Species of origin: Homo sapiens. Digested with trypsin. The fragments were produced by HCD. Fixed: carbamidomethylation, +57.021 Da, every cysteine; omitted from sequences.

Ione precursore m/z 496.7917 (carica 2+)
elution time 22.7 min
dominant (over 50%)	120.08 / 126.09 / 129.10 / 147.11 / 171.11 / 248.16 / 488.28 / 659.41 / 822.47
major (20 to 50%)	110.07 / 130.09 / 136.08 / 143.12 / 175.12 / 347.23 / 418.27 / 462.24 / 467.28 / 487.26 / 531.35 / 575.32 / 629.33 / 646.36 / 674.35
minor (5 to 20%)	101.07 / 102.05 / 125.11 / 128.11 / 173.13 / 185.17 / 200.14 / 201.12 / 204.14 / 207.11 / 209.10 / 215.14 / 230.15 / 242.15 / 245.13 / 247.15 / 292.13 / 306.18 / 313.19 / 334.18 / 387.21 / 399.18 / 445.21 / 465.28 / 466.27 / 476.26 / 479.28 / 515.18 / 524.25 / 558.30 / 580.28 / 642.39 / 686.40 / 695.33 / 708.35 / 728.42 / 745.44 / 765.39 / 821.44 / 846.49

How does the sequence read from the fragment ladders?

Converting the precursor at m/z 496.7917 (2+) to neutral mass gives 991.569 Da.

Take water plus a proton (19.018) as the start and read the y series from the C-terminus:
y1 147.11: +128.09 = K
y2 248.16: +101.05 = T
y3 347.23: +99.07 = V
y4 418.27: +71.04 = A
y5 531.35: +113.08 = L/I
y6 659.41: +128.06 = Q
y7 822.47: +163.06 = Y
Taking the last y ion from MH+ leaves 170.11 = a gap consistent with A + V, or G + L/I

Starting from a proton (1.007), the b series reads from the N-terminus:
b? 171.11: +170.10 = a gap consistent with A + V, or G + L/I
b? 334.18: +163.07 = Y
b? 462.24: +128.06 = Q
b? 575.32: +113.08 = L/I
b? 646.36: +71.04 = A
Beyond the last b ion, up to the whole peptide (MH+, less water): 328.21 = a gap (residues unknown)

That gives <gap 170.10>YQLAVTK; these steps do not settle the rest. L stands for leucine or isoleucine, which have the same mass.

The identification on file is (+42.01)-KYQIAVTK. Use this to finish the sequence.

- (+42.01)-K: calculated 170.106, observed 170.10
Calculated mass 991.570 Da; observed 991.569 Da.

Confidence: 0.98
Fragment matches: y1 at 147.11, y2 at 248.16, y3 at 347.23, y4 at 418.27, y5 at 531.35, y6 at 659.41, y7 at 822.47, b1 at 171.11, b2 at 334.18, b3 at 462.24, b4 at 575.32, b5 at 646.36, y1-H2O at 129.10, y1-NH3 at 130.09, y2-H2O at 230.15, y4-NH3++ at 201.12, b5-NH3 at 629.33, a1 at 143.12, a2 at 306.18, precursor-NH3++ at 488.28, internal-QI at 242.15, internal-QIA at 313.19, imm Q at 101.07, imm Y at 136.08